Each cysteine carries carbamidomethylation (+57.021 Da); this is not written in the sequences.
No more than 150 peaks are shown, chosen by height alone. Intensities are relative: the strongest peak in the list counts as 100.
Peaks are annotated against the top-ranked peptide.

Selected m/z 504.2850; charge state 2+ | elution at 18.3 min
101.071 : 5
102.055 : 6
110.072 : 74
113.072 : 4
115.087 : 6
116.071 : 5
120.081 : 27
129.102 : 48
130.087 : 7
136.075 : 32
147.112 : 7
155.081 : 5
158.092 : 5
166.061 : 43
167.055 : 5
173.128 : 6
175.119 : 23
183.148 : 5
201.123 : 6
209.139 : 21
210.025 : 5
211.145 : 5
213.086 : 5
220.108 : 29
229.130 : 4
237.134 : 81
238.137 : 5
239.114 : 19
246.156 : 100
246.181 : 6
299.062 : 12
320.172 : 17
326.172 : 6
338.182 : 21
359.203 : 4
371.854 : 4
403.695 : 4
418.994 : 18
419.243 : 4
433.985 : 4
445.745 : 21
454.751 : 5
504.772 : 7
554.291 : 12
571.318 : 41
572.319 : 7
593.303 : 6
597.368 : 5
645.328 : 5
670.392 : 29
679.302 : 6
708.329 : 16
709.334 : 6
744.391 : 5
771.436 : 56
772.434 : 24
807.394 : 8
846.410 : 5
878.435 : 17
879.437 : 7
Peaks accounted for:
imm H: 110.07
y1-NH3: 158.09
int TV-CO: 173.13
y1: 175.12
int PL-CO: 183.15
int TV: 201.12
a2: 209.14
int PL: 211.15
y2-NH3: 229.13
b2: 237.13
b2 13C: 238.14
int HT: 239.11
y2: 246.16
b3-H2O: 320.17
int PLD: 326.17
b3: 338.18
b4-H2O: 419.24
y8-H2O++: 445.75
y8++: 454.75
y5-NH3: 554.29
y5: 571.32
y5 13C: 572.32
y6: 670.39
y7: 771.44
y7 13C: 772.43
Call: VHTVPLDAR
Match confidence: firm, 99%
Molecular formula: C44H74N14O13; Calculated monoisotopic mass: 1006.5560 Da; Precursor error: -0.5 ppm; Share of listed intensity explained: 61%; Species: Homo sapiens; Observed mass: 1006.555 Da

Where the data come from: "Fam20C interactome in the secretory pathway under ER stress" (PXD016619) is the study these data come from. The sample analysed here came from Homo sapiens. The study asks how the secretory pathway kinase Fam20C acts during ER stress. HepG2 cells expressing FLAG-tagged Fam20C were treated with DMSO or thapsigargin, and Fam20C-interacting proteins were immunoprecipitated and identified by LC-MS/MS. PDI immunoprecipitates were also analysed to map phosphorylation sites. The sample: strain: HepG2; material: cells; genotype: FLAG-tagged Fam20C overexpression; extract: anti-FLAG immunoprecipitation, in-gel digest. Enzyme: trypsin. Fragmentation by HCD; spectra measured on Q Exactive.